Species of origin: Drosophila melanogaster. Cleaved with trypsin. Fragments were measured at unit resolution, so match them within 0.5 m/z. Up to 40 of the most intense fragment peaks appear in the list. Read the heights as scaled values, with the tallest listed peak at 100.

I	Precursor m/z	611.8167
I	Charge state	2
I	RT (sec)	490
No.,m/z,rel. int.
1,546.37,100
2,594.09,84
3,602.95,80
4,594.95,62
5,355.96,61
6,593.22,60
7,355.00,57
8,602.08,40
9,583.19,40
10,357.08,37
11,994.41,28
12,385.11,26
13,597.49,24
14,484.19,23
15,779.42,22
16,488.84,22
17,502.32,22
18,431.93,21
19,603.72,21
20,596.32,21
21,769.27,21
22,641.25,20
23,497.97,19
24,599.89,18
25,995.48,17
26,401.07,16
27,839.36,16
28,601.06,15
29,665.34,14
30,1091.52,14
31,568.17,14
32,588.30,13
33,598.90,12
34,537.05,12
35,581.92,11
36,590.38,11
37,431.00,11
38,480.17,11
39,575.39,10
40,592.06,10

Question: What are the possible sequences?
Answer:
- MPSQNYTILR, secure, 99%

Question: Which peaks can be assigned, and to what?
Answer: 401.07: y3, 497.97: y8(2+), 502.32: y4, 546.37: y9(2+), 602.95: p-H2O(2+), 665.34: y5, 779.42: y6, 994.41: y8, 995.48: y8 isotope, 1091.52: y9

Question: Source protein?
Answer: Protein ref(2)P (ref(2)P, P14199), residues 25 to 34.

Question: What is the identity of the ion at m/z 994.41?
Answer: m/z 994.41: y8, the last 8 residues (SQNYTILR), charge 1+.